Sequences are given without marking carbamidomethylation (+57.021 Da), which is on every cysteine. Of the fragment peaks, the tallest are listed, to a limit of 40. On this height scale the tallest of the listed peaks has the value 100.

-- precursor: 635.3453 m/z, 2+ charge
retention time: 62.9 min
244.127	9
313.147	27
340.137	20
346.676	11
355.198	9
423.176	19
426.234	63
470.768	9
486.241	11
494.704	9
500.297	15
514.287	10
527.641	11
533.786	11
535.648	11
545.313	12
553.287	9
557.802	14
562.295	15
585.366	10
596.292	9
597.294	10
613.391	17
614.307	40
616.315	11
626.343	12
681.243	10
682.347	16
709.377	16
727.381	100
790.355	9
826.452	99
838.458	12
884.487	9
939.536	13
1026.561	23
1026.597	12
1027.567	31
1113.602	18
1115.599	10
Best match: (+43.01)-LSSLVIQMAHK - very likely, 90%
PTMs: carbamylation on the N-terminus | Formula: C55H96N16O16S | Precursor mass error: -11.8 ppm | Intensity explained: 57% | Backbone bonds with an ion: 9 of 10 | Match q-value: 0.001 | Observed mass: 1268.676 Da
Fragment assignments:
355.198  y3
486.241  y4
614.307  y5
727.381  y6
826.452  y7
939.536  y8
1026.561  y9
1113.602  y10
244.127  b2
562.295  b10++
313.147  b3-H2O
426.234  b4-H2O
553.287  b10-H2O++
626.343  precursor-H2O++

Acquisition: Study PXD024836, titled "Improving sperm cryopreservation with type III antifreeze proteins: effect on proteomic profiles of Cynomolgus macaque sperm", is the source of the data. Sample details: organism: Macaca fascicularis; material: sperm. The proteins had been digested by trypsin. Spectra from timsTOF Pro.